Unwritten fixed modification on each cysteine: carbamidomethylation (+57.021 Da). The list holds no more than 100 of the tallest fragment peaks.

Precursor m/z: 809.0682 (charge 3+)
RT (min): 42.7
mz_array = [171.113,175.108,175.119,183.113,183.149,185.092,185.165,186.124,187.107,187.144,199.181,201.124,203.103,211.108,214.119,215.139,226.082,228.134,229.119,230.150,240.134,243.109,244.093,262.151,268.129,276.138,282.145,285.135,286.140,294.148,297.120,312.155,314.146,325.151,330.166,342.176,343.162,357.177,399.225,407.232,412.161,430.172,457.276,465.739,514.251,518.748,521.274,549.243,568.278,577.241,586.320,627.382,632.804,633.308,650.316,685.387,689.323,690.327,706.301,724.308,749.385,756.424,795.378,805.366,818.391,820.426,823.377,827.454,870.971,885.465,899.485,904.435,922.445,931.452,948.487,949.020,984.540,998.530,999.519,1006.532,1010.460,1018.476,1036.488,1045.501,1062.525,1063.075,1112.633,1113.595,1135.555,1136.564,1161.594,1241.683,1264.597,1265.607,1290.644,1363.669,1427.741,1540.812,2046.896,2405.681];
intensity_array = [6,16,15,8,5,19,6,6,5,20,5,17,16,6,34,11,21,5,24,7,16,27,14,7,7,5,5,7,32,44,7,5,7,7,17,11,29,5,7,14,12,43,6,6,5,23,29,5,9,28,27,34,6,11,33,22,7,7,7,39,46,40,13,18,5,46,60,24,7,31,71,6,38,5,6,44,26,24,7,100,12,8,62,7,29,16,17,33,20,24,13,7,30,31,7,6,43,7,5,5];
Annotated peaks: 294.148: y2 +M(ox)K; 407.232: y3 +I; 521.274: y4 +N; 650.316: y5 +E; 749.385: y6 +V; 820.426: y7 +A; 948.487: y8 +Q; 1062.525: y9 +N; 1161.594: y10 +V; 1290.644: y11 +E; 430.172: b3 +EYH; 577.241: b4 +F; 724.308: b5 +F; 823.377: b6 +V; 922.445: b7 +V; 1036.488: b8 +N; 518.748: b8²⁺; 1135.555: b9 +V; 568.278: b9²⁺; 1264.597: b10 +E; 632.804: b10²⁺; 1363.669: b11 +V; 230.150: y2-CH4SO; 276.138: y2-H2O; 457.276: y4-CH4SO; 586.320: y5-CH4SO; 685.387: y6-CH4SO; 756.424: y7-CH4SO; 931.452: y8-NH3; 465.739: y8-H2O²⁺; 998.530: y9-CH4SO; 1045.501: y9-NH3; 412.161: b3-H2O; 706.301: b5-H2O; 805.366: b6-H2O; 904.435: b7-H2O; 1018.476: b8-H2O; 549.243: a4; 795.378: a6; 314.146: int. NQA; 325.151: int. NVE-H2O; 342.176: int. VNQ; 343.162: int. NVE; 357.177: int. ENI; 1136.564: b9+i; 1265.607: b10+i
Possible peptides:
1. EYHFFVVNVEVNQAVENIM(ox)K 99%
Modifications: oxidation on M19 | Molecular formula: C110H165N27O33S | Precursor mass error: +1.8 ppm | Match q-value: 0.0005 | From protein: Guanylate kinase (gmk, B5Y9P6) | Protein positions: 159-178 | Organism: Coprothermobacter proteolyticus | Precursor neutral mass: 2424.183 Da

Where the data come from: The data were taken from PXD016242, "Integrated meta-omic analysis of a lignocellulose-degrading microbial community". Digestion of the proteins employed trypsin. Mass spectrometer: Q Exactive. Fragmentation method: HCD.